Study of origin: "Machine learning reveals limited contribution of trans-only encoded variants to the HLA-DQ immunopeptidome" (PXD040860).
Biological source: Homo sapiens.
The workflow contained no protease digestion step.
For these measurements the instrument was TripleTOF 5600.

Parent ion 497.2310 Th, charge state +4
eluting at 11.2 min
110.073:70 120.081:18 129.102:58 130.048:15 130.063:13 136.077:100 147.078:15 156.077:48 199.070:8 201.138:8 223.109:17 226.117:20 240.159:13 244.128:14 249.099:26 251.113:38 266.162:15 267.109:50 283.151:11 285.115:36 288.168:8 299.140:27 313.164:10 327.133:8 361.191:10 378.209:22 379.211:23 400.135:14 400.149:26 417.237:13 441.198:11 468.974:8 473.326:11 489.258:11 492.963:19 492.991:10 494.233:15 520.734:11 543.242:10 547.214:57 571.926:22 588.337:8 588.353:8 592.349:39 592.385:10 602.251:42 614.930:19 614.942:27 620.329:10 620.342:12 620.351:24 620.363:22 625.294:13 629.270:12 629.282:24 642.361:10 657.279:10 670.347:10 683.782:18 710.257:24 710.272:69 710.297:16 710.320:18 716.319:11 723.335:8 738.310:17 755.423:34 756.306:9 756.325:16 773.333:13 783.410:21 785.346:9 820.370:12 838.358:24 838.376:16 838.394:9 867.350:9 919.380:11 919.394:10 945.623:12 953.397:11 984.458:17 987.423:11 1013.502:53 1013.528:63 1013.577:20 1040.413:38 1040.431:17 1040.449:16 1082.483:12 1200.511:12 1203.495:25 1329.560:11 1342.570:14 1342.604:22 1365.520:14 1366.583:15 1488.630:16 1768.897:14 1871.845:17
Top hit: [+42.0106]-AHKQIYYSDKYFDEH
Estimated confidence: 99%
Modifications: acetylation on the N-terminus
Chemical formula: C92H124N22O28
Calculated monoisotopic mass: 1984.8955 Da
Error: -0.3 ppm
Share of listed intensity explained: 37%
Bond coverage: 12 of 14
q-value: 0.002
Residues the ladder does not order: A1-H2, Q4-I5
Fragment ions: 110.073 [imm. H], 120.081 [imm. F], 136.077 [imm. Y], 156.077 [y1], 251.113 [b2], 267.109 [y2-H2O], 285.115 [y2], 379.211 [b3], 400.149 [y3], 489.258 [b4-H2O], 547.214 [y4], 602.251 [y9(2+)], 620.351 [b5], 683.782 [y10(2+)], 710.272 [y5], 755.423 [a6], 783.410 [b6], 820.370 [y6-H2O], 838.376 [y6], 953.397 [y7], 1040.431 [y8], 1203.495 [y9]